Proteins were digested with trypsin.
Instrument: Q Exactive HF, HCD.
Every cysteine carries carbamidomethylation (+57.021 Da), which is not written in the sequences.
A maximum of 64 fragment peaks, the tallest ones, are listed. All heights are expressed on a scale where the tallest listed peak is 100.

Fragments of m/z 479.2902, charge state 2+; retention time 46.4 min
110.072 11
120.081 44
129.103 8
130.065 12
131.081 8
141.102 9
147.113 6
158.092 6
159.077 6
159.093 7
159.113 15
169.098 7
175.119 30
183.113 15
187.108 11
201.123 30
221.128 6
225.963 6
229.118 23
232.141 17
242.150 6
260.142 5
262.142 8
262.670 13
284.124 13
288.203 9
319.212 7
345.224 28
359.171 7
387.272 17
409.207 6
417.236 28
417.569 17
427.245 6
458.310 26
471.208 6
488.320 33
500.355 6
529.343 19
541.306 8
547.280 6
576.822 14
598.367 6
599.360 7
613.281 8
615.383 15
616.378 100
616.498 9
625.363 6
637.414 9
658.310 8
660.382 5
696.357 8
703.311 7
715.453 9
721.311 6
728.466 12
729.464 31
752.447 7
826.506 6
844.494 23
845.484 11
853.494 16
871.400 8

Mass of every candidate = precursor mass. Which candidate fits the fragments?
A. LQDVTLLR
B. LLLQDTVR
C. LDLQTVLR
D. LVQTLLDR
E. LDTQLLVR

The answer is C.

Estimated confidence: very high, 99%
Annotation: y1 175.12 | y2 288.20 | y3 387.27 | y4 488.32 | y5 616.38 | y6 729.46 | y7 844.49 | b2 229.12 | y1-NH3 158.09 | y5-H2O 598.37 | a2 201.12